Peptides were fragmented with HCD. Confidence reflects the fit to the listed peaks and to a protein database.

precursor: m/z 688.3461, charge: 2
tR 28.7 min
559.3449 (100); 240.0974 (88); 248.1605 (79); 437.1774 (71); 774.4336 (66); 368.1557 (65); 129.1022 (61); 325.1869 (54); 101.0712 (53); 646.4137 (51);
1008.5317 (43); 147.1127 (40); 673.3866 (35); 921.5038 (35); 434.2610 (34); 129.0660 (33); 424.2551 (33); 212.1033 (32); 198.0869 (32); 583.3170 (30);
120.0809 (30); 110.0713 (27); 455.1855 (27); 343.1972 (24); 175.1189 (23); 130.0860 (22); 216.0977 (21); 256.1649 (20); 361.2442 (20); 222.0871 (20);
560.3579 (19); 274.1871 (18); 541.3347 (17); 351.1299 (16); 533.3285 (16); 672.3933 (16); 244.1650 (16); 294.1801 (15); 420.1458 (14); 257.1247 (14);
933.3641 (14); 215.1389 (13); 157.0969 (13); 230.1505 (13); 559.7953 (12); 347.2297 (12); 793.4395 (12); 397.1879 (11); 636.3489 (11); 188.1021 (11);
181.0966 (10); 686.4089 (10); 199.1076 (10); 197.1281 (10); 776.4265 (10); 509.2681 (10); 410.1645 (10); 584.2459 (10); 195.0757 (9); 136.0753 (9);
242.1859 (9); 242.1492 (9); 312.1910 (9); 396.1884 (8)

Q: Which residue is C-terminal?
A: It is lysine (K).

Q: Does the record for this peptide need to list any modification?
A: Yes. To be listed: cyclisation to pyroglutamate on the N-terminus.

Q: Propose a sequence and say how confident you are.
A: (pyro)-QQQSFTNPTLTK
ID confidence: very high

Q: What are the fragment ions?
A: immonium Q 101.0712, immonium F 120.0809, y1-H2O 129.1022, y1-NH3 130.0860, y1 147.1127, int(PT-H2O) 181.0966, int(QS-CO) 188.1021, int(TL-H2O) 197.1281, int(QS-H2O) 198.0869, int(PT) 199.1076, a2 212.1033, int(TL) 215.1389, int(QS) 216.0977, b2-H2O 222.0871, y2-H2O 230.1505, b2 240.0974, y2 248.1605, int(QQ) 257.1247, int(PTL-H2O) 294.1801, int(PTL) 312.1910, b3-NH3 351.1299, y3 361.2442, b3 368.1557, b4-H2O 437.1774, b4 455.1855, y5-H2O 541.3347, y5 559.3449, y10-H2O^2 559.7953, b5-H2O 584.2459, y6 673.3866, y7 774.4336, y8 921.5038, y9 1008.5317

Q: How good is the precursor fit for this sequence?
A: By calculation the m/z is 688.3462, which means an error of -0.2 ppm.

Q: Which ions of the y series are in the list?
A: y1, y2, y3, y5, y6, y7, y8 and y9.